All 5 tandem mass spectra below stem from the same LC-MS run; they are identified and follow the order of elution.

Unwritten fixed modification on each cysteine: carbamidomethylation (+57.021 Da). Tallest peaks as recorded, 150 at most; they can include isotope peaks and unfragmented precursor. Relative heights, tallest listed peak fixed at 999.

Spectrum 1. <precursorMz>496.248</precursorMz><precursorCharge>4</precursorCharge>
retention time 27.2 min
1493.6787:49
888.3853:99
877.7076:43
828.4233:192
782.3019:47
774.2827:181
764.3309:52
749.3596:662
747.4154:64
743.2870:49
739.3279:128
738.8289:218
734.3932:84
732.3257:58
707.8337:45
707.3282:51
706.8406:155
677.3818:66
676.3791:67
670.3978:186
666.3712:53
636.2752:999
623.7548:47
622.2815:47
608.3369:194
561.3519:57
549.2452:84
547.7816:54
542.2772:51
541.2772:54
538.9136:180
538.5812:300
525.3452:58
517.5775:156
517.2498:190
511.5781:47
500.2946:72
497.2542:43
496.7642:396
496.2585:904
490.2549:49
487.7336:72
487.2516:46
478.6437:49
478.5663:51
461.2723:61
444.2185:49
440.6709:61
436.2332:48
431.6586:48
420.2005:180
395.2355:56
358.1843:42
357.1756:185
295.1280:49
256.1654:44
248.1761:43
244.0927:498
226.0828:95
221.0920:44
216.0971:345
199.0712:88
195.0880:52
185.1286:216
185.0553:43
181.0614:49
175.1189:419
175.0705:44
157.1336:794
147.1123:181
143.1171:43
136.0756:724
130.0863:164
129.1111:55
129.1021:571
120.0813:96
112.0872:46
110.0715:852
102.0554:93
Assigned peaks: 102.0554 (imm. E), 110.0715 (imm. H), 112.0872 (imm. R-NH3), 157.1336 (a2), 175.1189 (y1), 185.1286 (b2), 256.1654 (b3), 436.2332 (y8^2), 500.2946 (y5-CH4SO), 538.5812 (y15^3), 538.9136 (y15^3 M+1), 670.3978 (y7-CH4SO), 706.8406 (y14-CH4SO^2), 734.3932 (y7), 738.8289 (y14^2), 739.3279 (y14^2 M+1)
Interpretation: ALALHGTCTGEHGIGM[Oxidation]GKR (0.90)
Cleavages seen: 7 of 18
Taxon: Homo sapiens
Neutral mass: 1980.963 Da

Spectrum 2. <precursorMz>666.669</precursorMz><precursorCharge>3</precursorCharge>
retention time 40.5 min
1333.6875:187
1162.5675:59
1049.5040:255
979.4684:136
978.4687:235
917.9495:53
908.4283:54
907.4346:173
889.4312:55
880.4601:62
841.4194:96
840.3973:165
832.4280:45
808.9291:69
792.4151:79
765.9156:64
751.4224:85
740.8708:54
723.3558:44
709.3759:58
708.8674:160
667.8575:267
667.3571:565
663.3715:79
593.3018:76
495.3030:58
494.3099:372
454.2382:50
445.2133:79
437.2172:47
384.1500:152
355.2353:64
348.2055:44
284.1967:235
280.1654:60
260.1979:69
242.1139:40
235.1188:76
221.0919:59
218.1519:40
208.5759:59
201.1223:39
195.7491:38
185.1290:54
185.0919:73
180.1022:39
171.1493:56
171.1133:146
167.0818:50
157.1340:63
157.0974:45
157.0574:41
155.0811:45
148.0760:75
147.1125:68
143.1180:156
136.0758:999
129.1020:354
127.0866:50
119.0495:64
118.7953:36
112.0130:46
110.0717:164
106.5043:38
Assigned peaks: 110.0717 (imm. H), 129.1020 (y1-H2O), 136.0758 (imm. Y), 147.1125 (y1), 221.0919 (b2), 242.1139 (int. GPS), 260.1979 (y2), 445.2133 (int. PSLM[Oxidation]), 454.2382 (int. PGGNK), 494.3099 (y4), 593.3018 (y16^3), 663.3715 (y5-NH3), 708.8674 (y13-CH4SO^2), 740.8708 (y13^2), 751.4224 (y6), 832.4280 (y15-NH3^2), 880.4601 (y7), 917.9495 (y17^2), 1333.6875 (y12)
Interpretation: YGPSLM[Oxidation]PGGNKEAWPHIK (0.99)
Cleavages seen: 9 of 17
Taxon: Homo sapiens
Neutral mass: 1996.985 Da
Probable second peptide in the scan: GILAADESTGSIAK [z=2] - 171.1133 (b2), 284.1967 (b3), 355.2353 (b4), 907.4346 (y9), 978.4687 (y10), 1049.5040 (y11)

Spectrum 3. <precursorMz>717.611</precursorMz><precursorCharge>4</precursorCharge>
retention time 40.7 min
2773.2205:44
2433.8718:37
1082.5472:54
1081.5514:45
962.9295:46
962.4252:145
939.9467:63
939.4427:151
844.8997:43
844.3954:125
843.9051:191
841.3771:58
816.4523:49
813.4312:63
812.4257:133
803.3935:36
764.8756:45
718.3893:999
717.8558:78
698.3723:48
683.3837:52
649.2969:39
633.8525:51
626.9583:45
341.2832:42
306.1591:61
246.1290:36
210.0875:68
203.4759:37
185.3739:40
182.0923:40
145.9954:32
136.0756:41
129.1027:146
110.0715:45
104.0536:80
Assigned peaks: 104.0536 (imm. M), 110.0715 (imm. H), 182.0923 (b2-H2O), 633.8525 (y12^2), 683.3837 (b6), 698.3723 (y13^2), 812.4257 (b7), 813.4312 (b7 M+1), 816.4523 (y8), 843.9051 (y15^2), 1082.5472 (b10)
Interpretation: AQDRIVEVNGVCMEGKQHGDVVSAIR (0.90)
Cleavages seen: 7 of 25
Taxon: Homo sapiens
Neutral mass: 2866.415 Da

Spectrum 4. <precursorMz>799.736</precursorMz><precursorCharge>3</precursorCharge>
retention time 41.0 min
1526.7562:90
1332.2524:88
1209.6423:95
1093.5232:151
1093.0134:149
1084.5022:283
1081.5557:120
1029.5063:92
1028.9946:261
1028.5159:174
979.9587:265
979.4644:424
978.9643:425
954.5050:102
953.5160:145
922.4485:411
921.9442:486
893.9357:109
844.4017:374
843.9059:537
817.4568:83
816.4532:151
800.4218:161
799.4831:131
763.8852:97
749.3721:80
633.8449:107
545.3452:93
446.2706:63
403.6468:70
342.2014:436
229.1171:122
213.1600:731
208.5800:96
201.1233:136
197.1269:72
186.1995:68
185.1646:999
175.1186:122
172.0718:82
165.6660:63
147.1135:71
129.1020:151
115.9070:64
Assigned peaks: 172.0718 (int. NG), 175.1186 (y1), 185.1646 (a2), 201.1233 (int. VE-CO), 213.1600 (b2), 229.1171 (int. VE), 342.2014 (b3), 446.2706 (y4), 545.3452 (y5), 633.8449 (y12^2), 763.8852 (y14^2), 816.4532 (y8), 817.4568 (y8 M+1), 843.9059 (y15^2), 844.4017 (y15^2 M+1), 921.9442 (y17^2), 922.4485 (y17^2 M+1), 953.5160 (y9), 978.9643 (y18^2), 979.4644 (y18^2 M+1), 979.9587 (y18^2 M+2), 1028.5159 (y19^2), 1081.5557 (y10), 1084.5022 (y20-NH3^2), 1093.0134 (y20^2), 1093.5232 (y20^2 M+1), 1209.6423 (y11), 1526.7562 (y14)
Interpretation: IVEVNGVCMEGKQHGDVVSAIR (0.99)
Cleavages seen: 14 of 21
Taxon: Homo sapiens
Neutral mass: 2396.186 Da

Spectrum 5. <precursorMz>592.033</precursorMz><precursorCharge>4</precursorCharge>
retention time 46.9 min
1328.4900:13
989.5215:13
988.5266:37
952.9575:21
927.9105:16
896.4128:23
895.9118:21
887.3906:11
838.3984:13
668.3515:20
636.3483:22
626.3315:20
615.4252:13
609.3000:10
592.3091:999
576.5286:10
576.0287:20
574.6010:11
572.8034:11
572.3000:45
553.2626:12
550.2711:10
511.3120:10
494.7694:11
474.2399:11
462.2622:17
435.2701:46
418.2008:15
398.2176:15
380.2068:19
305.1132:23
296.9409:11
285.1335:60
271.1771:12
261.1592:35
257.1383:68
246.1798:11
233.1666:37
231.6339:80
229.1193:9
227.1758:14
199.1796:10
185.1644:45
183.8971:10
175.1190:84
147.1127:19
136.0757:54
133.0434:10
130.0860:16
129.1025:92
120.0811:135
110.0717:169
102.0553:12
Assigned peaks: 102.0553 (imm. E), 110.0717 (imm. H), 120.0811 (imm. F), 133.0434 (imm. C(cam)), 175.1190 (y1), 199.1796 (int. IL-CO), 227.1758 (int. IL), 229.1193 (int. LD), 231.6339 (y3^2), 233.1666 (int. FI-CO), 257.1383 (a2), 261.1592 (int. FI), 285.1335 (b2), 380.2068 (b3-H2O), 398.2176 (b3), 462.2622 (y3), 474.2399 (y7^2), 511.3120 (b4), 626.3315 (b5), 636.3483 (y10-CH4SO^2), 668.3515 (y10^2), 895.9118 (y14-CH4SO^2), 896.4128 (y14-CH4SO^2 M+1), 927.9105 (y14^2)
Interpretation: HFILDECDKM[Oxidation]LEQLDMRR (0.90)
Cleavages seen: 8 of 17
Taxon: Homo sapiens
Neutral mass: 2364.103 Da

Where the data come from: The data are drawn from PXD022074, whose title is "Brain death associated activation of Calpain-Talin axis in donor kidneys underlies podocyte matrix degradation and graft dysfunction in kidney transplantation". The sample comes from Homo sapiens. Sample conditions: run type: fraction series; material: kidney cortex biopsy, pooled; fraction: gel slice 14. The protein sample was treated with trypsin for digestion. What were the spectra measured on? Q Exactive HF.